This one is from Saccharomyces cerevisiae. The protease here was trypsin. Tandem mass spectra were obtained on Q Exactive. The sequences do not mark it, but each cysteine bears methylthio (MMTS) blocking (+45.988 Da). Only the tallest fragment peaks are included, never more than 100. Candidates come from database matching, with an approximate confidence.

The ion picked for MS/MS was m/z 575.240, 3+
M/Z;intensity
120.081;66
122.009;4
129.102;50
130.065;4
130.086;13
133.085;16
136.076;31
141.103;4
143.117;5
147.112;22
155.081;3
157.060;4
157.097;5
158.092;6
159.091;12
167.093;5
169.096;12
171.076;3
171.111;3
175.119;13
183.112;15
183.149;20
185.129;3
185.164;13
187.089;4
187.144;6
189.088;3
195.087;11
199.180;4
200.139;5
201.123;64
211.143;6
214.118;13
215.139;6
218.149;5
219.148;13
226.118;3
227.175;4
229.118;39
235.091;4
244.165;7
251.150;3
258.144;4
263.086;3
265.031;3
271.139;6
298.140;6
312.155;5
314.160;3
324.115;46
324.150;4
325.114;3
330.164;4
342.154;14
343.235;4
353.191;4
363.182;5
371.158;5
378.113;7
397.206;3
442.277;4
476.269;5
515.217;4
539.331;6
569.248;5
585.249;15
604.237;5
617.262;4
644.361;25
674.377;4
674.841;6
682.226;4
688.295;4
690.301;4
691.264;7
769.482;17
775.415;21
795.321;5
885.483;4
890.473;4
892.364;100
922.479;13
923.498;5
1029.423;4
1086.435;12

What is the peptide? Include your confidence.
IDCLFGHPINEDCR [very strong, 99%]

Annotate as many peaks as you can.
imm. F = 120.081; y1-NH3 = 158.092; y1 = 175.119; a2 = 201.123; b2 = 229.118; y2 = 324.115; internal FGH = 342.154; b3 = 378.113; y8^2 = 515.217; y10^2 = 617.262; y5 = 682.226; y7 = 892.364; y8 = 1029.423; y9 = 1086.435

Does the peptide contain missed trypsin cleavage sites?
There are none.